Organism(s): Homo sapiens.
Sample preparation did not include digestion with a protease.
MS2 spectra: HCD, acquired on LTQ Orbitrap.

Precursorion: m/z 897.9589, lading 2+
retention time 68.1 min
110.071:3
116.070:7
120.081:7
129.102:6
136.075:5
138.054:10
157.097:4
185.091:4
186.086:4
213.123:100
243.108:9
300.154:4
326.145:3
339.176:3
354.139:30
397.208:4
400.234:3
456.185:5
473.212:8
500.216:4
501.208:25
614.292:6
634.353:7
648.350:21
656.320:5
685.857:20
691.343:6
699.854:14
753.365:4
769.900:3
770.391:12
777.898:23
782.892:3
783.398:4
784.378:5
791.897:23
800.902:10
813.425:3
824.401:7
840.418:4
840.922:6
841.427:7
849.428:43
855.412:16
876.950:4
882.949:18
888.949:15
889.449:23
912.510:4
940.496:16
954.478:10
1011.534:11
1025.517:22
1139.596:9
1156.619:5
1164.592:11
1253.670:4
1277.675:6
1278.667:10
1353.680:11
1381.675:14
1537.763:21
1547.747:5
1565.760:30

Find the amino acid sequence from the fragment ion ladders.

The precursor appears at m/z 897.9589 with charge 2+; its neutral mass is 1793.903 Da.

y ladder from the C-terminus, baseline water + proton = 19.018:
y1 116.070: +97.052 = P
y2 213.123: +97.053 = P
y3 300.154: +87.031 = S
y4 397.208: +97.054 = P
y5 500.216: +103.008 = C
y6 656.320: +156.104 = R
y7 784.378: +128.058 = Q
y8 855.412: +71.034 = A
y9 954.478: +99.066 = V
y10 1025.517: +71.039 = A
Gap between the last y ion and the whole peptide (MH+): 769.39 = a gap of unknown composition

b ladder from the N-terminus, baseline proton = 1.007:
b 354.139: +353.132 = a gap of unknown composition
b 501.208: +147.069 = F
b 614.292: +113.084 = L/I
b 770.391: +156.099 = R
b 841.427: +71.036 = A
b 940.496: +99.069 = V
b 1011.534: +71.038 = A
b 1139.596: +128.062 = Q

Reading, N- to C-terminus: [gap 353.132]FLRAVAQRCPSPP (unresolved stretches are given as masses). L = Leu or Ile.

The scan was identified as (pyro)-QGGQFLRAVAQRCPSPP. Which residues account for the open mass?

353.132 Da is (pyro)-QGGQ, whose residues add up to 353.134.
The whole peptide comes to 1793.900 Da, against 1793.903 measured.

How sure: 99%
Peak assignments: [(116.070, "y1"), (213.123, "y2"), (300.154, "y3"), (397.208, "y4"), (500.216, "y5"), (656.320, "y6"), (784.378, "y7"), (855.412, "y8"), (954.478, "y9"), (1025.517, "y10"), (354.139, "b4"), (501.208, "b5"), (614.292, "b6"), (770.391, "b7"), (841.427, "b8"), (940.496, "b9"), (1011.534, "b10"), (1139.596, "b11"), (648.350, "b12++"), (699.854, "b13++"), (791.897, "b15++"), (840.418, "b16++"), (1164.592, "y11-NH3"), (753.365, "b7-NH3"), (824.401, "b8-NH3"), (1277.675, "b12-H2O"), (1278.667, "b12-NH3"), (1381.675, "b13-NH3"), (691.343, "b13-NH3++"), (1565.760, "b15-NH3"), (782.892, "b15-H2O++"), (326.145, "a4"), (473.212, "a5"), (888.949, "precursor-H2O++"), (889.449, "precursor-NH3++"), (157.097, "internal PS-CO"), (185.091, "internal PS"), (186.086, "internal GQ"), (243.108, "internal GGQ"), (120.081, "Imm-F"), (783.398, "b15-H2O++ isotope"), (840.922, "b16++ isotope")]